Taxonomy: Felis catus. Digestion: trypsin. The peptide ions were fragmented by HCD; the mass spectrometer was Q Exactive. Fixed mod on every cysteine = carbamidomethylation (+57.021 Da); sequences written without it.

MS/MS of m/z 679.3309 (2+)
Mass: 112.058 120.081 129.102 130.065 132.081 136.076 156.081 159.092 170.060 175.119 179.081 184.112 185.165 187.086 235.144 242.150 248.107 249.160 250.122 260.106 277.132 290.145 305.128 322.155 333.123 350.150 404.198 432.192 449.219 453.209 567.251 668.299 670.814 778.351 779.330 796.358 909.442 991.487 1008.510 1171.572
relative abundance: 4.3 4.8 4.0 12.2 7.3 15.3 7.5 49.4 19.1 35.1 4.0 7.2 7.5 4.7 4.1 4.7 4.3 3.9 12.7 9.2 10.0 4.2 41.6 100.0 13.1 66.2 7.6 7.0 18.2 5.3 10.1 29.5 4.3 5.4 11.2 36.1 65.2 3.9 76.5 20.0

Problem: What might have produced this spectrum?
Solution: WYVLQTNYDR
Confidence in the match: secure

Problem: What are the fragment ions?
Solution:
136.076,imm Y
159.092,imm W
175.119,y1
242.150,LQ internal
290.145,y2
322.155,a2
350.150,b2
449.219,b3
453.209,y3
567.251,y4
668.299,y5
670.814,p-NH3²⁺
778.351,y6-H2O
779.330,y6-NH3
796.358,y6
909.442,y7
991.487,y8-NH3
1008.510,y8
1171.572,y9